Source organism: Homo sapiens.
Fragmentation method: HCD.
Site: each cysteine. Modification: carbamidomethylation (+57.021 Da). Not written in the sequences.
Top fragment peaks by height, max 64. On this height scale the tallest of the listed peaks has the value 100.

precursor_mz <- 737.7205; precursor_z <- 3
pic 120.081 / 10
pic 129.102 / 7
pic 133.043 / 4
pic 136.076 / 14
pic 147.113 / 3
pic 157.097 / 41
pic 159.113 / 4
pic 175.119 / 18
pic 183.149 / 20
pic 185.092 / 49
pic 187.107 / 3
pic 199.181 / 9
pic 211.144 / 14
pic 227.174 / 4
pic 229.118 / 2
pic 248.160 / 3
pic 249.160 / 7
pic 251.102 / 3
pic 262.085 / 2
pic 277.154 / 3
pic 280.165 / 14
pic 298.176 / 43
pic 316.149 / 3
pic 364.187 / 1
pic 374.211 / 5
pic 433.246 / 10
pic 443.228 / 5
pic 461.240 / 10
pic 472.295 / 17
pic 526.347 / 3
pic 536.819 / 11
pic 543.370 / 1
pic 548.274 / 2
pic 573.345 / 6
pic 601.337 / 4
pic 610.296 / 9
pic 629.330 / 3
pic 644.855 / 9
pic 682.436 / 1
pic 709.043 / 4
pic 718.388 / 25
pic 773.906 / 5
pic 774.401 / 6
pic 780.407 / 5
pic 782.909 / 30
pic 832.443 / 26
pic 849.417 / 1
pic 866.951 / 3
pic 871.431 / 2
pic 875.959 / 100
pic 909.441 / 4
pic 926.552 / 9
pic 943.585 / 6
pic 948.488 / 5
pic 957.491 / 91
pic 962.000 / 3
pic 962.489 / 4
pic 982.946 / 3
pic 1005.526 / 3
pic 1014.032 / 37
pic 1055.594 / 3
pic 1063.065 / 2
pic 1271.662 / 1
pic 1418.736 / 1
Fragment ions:
- immonium F, 120.081
- immonium Y, 136.076
- a2, 157.097
- SV-CO internal, 159.113
- y1, 175.119
- PL-CO internal, 183.149
- b2, 185.092
- SV internal, 187.107
- PL internal, 211.144
- VE internal, 229.118
- LY-CO internal, 249.160
- YS internal, 251.102
- LY internal, 277.154
- b3-H2O, 280.165
- b3, 298.176
- SVE internal, 316.149
- LYS internal, 364.187
- a4, 433.246
- b4-H2O, 443.228
- b4, 461.240
- y8²⁺, 472.295
- y4-NH3, 526.347
- y9²⁺, 536.819
- y4, 543.370
- b5, 548.274
- y10²⁺, 601.337
- b6-H2O, 629.330
- y11²⁺, 644.855
- y6-NH3, 682.436
- y12²⁺, 718.388
- y13-H2O²⁺, 773.906
- y13-NH3²⁺, 774.401
- y13²⁺, 782.909
- y14²⁺, 832.443
- y15-H2O²⁺, 866.951
- y15²⁺, 875.959
- y8-NH3, 926.552
- y8, 943.585
- y16-H2O²⁺, 948.488
- y16²⁺, 957.491
- y17-NH3²⁺, 1005.526
- y17²⁺, 1014.032
- y9-NH3, 1055.594
- y11-NH3, 1271.662
- y12-NH3, 1418.736
Interpretation: SPLYSVEFSEEPFGVIVRR - 99%
Matched intensity: 90%
Cleavages seen: 12 of 18
Protein match: Lysosomal alpha-glucosidase (GAA, P10253)
Residues: 206-224
Precursor neutral mass: 2210.140 Da